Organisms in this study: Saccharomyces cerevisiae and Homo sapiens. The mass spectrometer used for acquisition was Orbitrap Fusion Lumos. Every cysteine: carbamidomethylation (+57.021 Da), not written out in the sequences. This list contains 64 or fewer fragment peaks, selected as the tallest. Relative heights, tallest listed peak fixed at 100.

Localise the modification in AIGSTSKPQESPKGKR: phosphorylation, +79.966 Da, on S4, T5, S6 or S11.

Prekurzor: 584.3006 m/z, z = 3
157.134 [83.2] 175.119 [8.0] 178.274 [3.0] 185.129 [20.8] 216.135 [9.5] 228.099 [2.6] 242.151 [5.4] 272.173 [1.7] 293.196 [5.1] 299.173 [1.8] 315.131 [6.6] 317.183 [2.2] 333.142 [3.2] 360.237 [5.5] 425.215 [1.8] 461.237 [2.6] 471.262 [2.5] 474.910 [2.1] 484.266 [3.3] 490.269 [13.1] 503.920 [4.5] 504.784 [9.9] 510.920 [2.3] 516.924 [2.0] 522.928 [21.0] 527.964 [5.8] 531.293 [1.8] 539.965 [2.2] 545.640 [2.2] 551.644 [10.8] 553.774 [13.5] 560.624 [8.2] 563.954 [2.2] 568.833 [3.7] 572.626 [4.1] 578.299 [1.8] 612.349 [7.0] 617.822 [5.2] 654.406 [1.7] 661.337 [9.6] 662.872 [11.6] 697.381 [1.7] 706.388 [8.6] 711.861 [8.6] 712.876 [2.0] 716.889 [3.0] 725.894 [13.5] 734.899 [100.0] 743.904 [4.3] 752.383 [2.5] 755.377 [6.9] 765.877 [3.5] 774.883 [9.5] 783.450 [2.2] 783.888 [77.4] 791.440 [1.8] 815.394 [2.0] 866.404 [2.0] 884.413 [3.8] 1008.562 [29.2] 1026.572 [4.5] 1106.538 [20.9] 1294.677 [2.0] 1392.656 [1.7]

Localization to S11 is in line with y9 2+ at 553.774, y10 2+ at 617.822 and y9 at 1106.538; localization to S6 is not. The modification must be on S11, not on T5, to fit y9 2+ at 553.774, y11 2+ at 661.337 and y9 at 1106.538. Fits S11, not S4: y9 2+ at 553.774, y11 2+ at 661.337 and y9 at 1106.538. The position is S11, as in AIGSTSKPQES(+79.97)PKGKR.

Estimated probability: 0.99
Fragment annotation: [(175.12, "y1 +R"), (360.24, "y3 +GK"), (293.20, "y5 2+ +PK"), (752.38, "y6 +S(+79.97)"), (1106.54, "y9 +PQE"), (553.77, "y9 2+"), (617.82, "y10 2+ +K"), (661.34, "y11 2+ +S"), (711.86, "y12 2+ +T"), (755.38, "y13 2+ +S"), (503.92, "y13 3+"), (783.89, "y14 2+ +G"), (522.93, "y14 3+"), (560.62, "y15 3+ +I"), (185.13, "b2 +AI"), (242.15, "b3 +G"), (654.41, "y6-H3PO4"), (783.45, "y7-H3PO4"), (1008.56, "y9-H3PO4"), (504.78, "y9-H3PO4 2+"), (568.83, "y10-H3PO4 2+"), (612.35, "y11-H3PO4 2+"), (662.87, "y12-H3PO4 2+"), (706.39, "y13-H3PO4 2+"), (734.90, "y14-H3PO4 2+"), (774.88, "y14-H2O 2+"), (791.44, "y15-H3PO4 2+"), (157.13, "a2"), (551.64, "prec-H3PO4 3+"), (578.30, "prec-H2O 3+"), (216.14, "int. SK"), (299.17, "int. TSK-H2O"), (317.18, "int. TSK"), (333.14, "int. GSTS")]